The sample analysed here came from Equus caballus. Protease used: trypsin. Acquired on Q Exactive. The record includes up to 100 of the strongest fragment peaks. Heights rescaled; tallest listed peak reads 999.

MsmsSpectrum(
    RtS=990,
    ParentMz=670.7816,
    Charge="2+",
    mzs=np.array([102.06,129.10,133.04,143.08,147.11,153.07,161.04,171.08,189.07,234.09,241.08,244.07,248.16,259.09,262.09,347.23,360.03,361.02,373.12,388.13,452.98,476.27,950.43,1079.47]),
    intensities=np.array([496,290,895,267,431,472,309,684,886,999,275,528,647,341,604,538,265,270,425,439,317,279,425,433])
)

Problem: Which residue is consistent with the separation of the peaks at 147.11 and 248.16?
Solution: The separation is 101.05, consistent with threonine (T) at residue mass 101.05.

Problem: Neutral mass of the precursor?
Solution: Mass (neutral) 1339.549 Da, computed as (m/z − 1.00728) × 2.

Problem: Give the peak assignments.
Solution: 147.11: y1+, 248.16: y2+, 347.23: y3+, 476.27: y4+, 950.43: y8+, 1079.47: y9+, 262.09: b2+, 129.10: y1-H2O+, 244.07: b2-H2O+, 373.12: b3-H2O+, 133.04: a1+, 234.09: a2+, 241.08: int. EE-H2O, 259.09: int. EE, 388.13: int. EEE, 102.06: imm. E

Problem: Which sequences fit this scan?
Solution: C[Carbamidomethyl]TESEEEEVTK
Match confidence: 99%

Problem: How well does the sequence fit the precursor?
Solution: The calculated m/z equals 670.7797; accordingly, the error equals +2.8 ppm.

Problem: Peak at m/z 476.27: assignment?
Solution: m/z 476.27: y4+, the last 4 residues (EVTK), charge 1+.